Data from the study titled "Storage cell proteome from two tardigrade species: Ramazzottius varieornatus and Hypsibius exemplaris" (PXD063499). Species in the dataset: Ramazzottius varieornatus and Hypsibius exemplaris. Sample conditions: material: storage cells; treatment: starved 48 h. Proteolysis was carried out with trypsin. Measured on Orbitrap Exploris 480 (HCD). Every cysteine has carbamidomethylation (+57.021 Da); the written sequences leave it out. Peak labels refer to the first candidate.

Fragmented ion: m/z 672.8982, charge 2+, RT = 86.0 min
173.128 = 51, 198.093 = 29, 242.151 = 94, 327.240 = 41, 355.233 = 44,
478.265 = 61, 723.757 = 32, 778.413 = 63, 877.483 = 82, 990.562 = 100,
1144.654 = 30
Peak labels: y4 = 478.265; y7 +SVN = 778.413; y8 +V = 877.483; y9 +L = 990.562; b3 +AGL = 242.151; b4 +I = 355.233; a4 = 327.240
Interpretation: AGLILVSVNPAYK (confidence 0.90)
PTMs: none
Molecular formula: C63H105N15O17
Calculated monoisotopic mass: 1343.7813 Da
Precursor mass error: +0.4 ppm
Intensity explained: 77%
Bond coverage: 5 of 12
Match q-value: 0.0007
Source protein: Medium-chain acyl-CoA ligase ACSF2, mitochondrial (RvY_13510-1, A0A1D1VPY5)
Residues: 127-139
Observed mass: 1343.782 Da
Residues the ladder does not order: A1-L3, S7-N9, P10-K13